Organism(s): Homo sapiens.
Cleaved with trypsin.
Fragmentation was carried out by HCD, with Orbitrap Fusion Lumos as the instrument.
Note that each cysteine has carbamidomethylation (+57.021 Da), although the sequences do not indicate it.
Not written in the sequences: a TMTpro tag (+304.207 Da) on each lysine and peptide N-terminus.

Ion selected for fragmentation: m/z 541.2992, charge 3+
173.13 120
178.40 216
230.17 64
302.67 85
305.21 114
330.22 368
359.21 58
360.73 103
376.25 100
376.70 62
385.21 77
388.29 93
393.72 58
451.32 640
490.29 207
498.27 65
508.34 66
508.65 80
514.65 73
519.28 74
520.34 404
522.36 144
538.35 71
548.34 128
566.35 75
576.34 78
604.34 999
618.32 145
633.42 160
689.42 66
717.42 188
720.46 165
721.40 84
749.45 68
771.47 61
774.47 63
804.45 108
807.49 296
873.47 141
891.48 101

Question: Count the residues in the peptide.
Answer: 9 residues.

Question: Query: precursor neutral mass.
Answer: Taking the proton mass 1.00728 off the m/z and then multiplying by 3 gives 1620.876 Da.

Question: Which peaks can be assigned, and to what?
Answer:
451.32 → y1
618.32 → y2
376.25 → b1
490.29 → b2
604.34 → b3
717.42 → b4
804.45 → b5
891.48 → b6
520.34 → y2-H3PO4
633.42 → y3-H3PO4
720.46 → y4-H3PO4
360.73 → y4-H3PO4++
807.49 → y5-H3PO4
873.47 → b6-H2O
576.34 → a3
689.42 → a4
305.21 → cleaved tag

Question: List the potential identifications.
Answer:
  ANNLSSLS(+79.97)K: 99%

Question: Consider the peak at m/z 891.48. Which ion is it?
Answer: That peak, m/z 891.48, is b6: the first 6 residues (ANNLSS), charge 1+.

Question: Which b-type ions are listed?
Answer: b1, b2, b3, b4, b5 and b6.

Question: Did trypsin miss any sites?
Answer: Missed sites: 0.

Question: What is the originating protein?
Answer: Vesicle-trafficking protein SEC22b (SEC22B, O75396), residues 170 to 178.